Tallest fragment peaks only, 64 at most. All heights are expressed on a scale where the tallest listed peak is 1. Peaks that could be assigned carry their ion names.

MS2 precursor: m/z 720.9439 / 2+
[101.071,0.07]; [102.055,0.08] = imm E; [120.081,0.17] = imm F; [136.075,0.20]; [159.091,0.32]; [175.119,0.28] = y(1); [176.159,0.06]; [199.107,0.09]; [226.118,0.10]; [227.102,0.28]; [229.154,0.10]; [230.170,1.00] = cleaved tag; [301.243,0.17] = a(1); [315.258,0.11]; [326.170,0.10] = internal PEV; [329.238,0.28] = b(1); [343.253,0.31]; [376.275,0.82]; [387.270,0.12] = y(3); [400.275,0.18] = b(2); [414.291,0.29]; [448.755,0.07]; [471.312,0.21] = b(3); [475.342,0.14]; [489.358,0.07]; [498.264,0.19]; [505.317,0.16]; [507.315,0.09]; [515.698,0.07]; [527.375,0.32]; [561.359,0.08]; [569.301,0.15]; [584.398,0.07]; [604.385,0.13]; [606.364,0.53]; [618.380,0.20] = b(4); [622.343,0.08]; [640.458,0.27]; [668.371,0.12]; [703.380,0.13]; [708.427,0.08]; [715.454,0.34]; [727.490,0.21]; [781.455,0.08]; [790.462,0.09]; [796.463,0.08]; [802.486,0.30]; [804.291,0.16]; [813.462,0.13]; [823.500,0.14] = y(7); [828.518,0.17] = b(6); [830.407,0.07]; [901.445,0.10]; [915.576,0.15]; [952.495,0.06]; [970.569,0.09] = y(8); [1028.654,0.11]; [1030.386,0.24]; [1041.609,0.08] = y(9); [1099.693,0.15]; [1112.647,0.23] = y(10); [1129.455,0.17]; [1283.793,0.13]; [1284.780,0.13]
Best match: [TMT6plex]-VAAFPIPEVIR
Certainty: very high
Mods: a TMT 6/10/11-plex tag on the N-terminus | Share of listed intensity explained: 30% | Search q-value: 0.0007 | Protein match: BMP family ABC transporter substrate-binding protein (DQK91_01575, A0A6P1ZQ49) | Residues: 155-165 | Species: Oceanidesulfovibrio marinus | Neutral mass: 1439.873 Da | Termini: one end was not made by the enzyme | Residues the ladder does not order: P5-I6, P7-E8, V9-I10

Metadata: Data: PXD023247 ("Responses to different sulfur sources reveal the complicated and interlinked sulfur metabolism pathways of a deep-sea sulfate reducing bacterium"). Species of origin: Oceanidesulfovibrio marinus. Conditions of this sample: run type: fraction series; strain: CS1; material: cells. The enzyme used for digestion was trypsin. Mass spectrometer: Q Exactive Plus. Fragmentation method: HCD.